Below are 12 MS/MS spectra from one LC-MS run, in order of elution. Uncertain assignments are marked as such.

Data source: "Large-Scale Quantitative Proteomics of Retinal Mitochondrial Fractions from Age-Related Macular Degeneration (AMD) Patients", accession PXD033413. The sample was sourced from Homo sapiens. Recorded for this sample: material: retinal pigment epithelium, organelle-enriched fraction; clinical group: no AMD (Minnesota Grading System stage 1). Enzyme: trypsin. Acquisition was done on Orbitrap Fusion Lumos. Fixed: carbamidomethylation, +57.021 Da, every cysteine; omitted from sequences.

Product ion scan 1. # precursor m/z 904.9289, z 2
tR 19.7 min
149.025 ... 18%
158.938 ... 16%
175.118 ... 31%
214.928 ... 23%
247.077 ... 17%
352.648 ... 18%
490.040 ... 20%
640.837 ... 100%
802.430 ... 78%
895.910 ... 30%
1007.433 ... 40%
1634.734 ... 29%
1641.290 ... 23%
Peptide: YYSDGQHRPPPAQHR 0.60
Fragment matches:
640.84 y11++
802.43 y7+
1007.43 b8+
175.12 y1+
1634.73 b14+

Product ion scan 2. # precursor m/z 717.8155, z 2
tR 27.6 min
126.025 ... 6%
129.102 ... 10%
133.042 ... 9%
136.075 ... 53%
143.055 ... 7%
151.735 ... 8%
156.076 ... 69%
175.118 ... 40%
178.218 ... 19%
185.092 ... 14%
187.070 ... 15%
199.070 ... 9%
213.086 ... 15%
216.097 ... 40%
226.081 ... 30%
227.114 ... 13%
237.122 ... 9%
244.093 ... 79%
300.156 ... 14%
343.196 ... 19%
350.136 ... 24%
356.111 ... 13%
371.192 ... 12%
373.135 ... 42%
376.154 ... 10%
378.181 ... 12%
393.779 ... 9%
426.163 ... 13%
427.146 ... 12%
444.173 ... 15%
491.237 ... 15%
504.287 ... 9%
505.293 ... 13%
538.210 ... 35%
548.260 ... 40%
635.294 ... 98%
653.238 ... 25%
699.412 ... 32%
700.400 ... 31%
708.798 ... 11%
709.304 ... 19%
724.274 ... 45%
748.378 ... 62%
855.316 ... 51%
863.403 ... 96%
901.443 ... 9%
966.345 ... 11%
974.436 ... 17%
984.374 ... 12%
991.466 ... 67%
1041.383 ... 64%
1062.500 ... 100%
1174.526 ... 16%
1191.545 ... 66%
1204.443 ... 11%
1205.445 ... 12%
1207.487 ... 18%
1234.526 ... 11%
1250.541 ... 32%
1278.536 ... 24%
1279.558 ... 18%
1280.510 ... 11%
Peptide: NEEAQDLSGGMQR 0.99
Fragment matches:
1062.50 y10+
635.29 y6+
863.40 y8+
244.09 b2+
991.47 y9+
1191.55 y11+
748.38 y7+
373.14 b3+
548.26 y5+
216.10 a2+
175.12 y1+
226.08 b2-H2O+
709.30 precursor-NH3++
974.44 y9-NH3+
491.24 y4+
444.17 b4+
426.16 b4-H2O+
356.11 b3-NH3+
427.15 b4-NH3+

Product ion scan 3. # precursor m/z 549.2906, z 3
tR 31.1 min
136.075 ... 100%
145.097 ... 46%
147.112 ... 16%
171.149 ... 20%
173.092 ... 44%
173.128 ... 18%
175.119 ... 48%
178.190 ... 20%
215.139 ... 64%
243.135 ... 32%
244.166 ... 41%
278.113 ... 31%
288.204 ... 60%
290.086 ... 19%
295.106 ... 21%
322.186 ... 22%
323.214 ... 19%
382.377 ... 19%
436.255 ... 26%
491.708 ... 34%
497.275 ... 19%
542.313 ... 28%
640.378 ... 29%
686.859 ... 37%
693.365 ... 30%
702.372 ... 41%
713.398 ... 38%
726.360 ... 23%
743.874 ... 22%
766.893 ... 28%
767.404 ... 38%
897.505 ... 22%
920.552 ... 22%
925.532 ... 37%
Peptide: no reliable match

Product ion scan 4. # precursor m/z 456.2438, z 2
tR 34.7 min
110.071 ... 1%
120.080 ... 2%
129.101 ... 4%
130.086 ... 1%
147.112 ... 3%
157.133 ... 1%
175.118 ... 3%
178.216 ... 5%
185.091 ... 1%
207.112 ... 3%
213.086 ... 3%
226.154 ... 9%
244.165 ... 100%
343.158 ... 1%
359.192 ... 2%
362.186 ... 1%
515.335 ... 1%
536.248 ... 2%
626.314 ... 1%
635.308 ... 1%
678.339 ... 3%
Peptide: unknown

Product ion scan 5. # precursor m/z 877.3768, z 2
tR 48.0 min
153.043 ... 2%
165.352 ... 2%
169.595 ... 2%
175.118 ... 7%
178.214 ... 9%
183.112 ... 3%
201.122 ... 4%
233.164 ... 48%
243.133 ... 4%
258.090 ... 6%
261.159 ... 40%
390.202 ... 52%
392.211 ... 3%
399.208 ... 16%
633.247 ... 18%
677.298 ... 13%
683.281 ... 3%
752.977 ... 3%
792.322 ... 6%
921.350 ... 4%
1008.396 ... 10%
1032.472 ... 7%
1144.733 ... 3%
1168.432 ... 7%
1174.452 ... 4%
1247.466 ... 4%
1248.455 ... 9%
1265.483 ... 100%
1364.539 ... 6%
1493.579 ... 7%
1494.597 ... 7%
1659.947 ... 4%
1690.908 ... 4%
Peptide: FIEVPCSEDYDSHR 0.99
Fragment matches:
1265.48 y10+
390.20 b3+
233.16 a2+
261.16 b2+
633.25 y10++
399.21 y3+
677.30 y5+
1008.40 y8+
1248.46 y10-NH3+
1168.43 y9+
175.12 y1+
1493.58 y12+
258.09 int PC
1364.54 y11+
792.32 y6+
243.13 int IE
1247.47 y10-H2O+

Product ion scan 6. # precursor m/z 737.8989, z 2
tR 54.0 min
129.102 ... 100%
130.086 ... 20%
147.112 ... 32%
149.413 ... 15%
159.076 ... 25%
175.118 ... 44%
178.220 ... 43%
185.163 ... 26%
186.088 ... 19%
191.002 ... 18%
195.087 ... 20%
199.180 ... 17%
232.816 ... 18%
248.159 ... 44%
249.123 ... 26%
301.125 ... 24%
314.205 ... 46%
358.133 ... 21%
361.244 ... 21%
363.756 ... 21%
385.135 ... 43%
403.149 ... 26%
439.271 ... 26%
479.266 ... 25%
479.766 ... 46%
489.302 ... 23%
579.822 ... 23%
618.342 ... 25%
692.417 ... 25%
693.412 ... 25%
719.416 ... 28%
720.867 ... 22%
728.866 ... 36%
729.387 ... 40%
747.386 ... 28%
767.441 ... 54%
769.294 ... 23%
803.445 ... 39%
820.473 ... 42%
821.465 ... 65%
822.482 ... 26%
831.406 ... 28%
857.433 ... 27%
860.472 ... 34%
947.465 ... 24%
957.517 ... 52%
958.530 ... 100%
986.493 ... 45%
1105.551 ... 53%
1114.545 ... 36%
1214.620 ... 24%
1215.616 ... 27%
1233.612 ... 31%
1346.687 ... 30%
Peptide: KLQNMLEEQLTK 0.99
Fragment matches:
129.10 y1-H2O+
1105.55 y9+
986.49 b8+
248.16 y2+
729.39 precursor-NH3++
1114.55 b9+
860.47 y7+
147.11 y1+
1233.61 y10+
1346.69 y11+
747.39 y6+
1215.62 y10-H2O+
618.34 y5+
489.30 y4+
361.24 y3+
130.09 y1-NH3+

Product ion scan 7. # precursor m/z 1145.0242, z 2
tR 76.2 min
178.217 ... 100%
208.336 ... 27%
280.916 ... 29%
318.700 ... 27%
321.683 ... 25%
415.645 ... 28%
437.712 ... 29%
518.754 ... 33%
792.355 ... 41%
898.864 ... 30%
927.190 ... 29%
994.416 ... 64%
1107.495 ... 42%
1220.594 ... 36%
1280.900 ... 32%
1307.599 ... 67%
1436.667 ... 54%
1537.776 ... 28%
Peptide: TTATVDTYESLLSDSNSNQSR 0.90
Fragment matches:
1307.60 y12+
994.42 y9+
1436.67 y13+
1107.50 y10+
792.36 y7+
1220.59 y11+

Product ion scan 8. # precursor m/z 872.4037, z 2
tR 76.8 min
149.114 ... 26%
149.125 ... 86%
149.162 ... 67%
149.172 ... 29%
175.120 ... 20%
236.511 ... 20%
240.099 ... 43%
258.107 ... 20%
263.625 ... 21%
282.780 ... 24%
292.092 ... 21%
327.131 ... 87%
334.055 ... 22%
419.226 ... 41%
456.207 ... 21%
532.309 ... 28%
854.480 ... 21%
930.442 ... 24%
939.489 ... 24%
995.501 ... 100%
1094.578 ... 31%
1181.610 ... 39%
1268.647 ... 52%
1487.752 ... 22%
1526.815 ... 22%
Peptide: EQSMSSVGFCVINSAK 0.90
Fragment matches:
995.50 y9+
327.13 b3-H2O+
1268.65 y12+
240.10 b2-H2O+
419.23 y4+
1181.61 y11+
1094.58 y10+
532.31 y5+
258.11 b2+

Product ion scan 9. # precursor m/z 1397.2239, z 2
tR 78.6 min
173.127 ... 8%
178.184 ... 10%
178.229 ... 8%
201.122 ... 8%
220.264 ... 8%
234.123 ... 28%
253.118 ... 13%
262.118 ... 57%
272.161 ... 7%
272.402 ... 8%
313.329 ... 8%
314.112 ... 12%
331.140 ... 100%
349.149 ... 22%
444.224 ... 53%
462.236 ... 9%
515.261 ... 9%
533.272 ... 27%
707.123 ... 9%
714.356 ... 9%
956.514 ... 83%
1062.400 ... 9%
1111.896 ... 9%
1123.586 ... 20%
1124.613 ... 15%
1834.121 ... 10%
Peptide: no peptide assigned

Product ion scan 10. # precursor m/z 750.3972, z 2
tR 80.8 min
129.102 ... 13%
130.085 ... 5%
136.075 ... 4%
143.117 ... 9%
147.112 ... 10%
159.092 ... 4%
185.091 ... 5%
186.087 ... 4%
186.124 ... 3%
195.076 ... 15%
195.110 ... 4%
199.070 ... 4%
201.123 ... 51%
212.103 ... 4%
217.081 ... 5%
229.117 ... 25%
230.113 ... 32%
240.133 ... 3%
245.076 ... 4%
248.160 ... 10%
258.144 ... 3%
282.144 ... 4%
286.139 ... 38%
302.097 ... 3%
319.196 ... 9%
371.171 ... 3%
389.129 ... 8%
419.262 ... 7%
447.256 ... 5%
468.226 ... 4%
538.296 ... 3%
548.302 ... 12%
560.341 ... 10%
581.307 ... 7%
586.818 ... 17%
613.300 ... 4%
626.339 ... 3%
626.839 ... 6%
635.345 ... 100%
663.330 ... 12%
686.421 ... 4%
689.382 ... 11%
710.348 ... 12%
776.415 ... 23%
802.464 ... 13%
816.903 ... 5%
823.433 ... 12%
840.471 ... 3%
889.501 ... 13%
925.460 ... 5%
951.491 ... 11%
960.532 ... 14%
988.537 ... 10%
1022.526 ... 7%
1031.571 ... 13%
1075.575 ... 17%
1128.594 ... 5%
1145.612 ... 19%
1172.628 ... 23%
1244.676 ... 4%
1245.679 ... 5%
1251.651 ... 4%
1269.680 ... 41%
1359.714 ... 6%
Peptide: TQPPSWLELQATK as its M+1 isotope 0.90
Fragment matches:
635.35 y11++
1269.68 y11+
230.11 b2+
1172.63 y10+
586.82 y10++
1075.58 y9+
802.46 y7+
129.10 y1-H2O+
710.35 int PPSWLE
689.38 y6+
988.54 y8+
560.34 y5+
147.11 y1+
248.16 y2+
319.20 y3+
581.31 int PPSWL
626.84 y11-H2O++ 13C
447.26 y4+
185.09 int PS
130.09 y1-NH3+
613.30 int PSWLE
195.11 int PP
282.14 int PPS
468.23 int PPSW
159.09 W immonium
212.10 b2-H2O+
538.30 y9++
371.17 int PSW
626.34 y11-H2O++

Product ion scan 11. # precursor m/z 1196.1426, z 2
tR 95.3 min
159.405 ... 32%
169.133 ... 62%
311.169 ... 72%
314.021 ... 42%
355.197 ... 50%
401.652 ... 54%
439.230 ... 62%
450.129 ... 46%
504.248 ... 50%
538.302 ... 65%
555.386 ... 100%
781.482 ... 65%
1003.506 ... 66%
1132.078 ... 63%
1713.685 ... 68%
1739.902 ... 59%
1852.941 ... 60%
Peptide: unidentified

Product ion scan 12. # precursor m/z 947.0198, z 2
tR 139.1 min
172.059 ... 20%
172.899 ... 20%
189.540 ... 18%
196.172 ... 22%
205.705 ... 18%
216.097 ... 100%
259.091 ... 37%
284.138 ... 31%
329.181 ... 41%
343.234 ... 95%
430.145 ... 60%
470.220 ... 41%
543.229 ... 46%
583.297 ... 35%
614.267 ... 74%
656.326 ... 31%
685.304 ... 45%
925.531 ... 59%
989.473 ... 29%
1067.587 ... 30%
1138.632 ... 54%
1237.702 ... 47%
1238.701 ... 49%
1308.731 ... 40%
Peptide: TNIQQAVAAAPWWLPVK 0.99
Fragment matches:
216.10 b2+
343.23 y3+
925.53 y7+
1138.63 y10+
1238.70 y11+ 13C
1237.70 y11+
329.18 b3+
1308.73 y12+
583.30 int PWWL
656.33 b6+
284.14 int PW
1067.59 y9+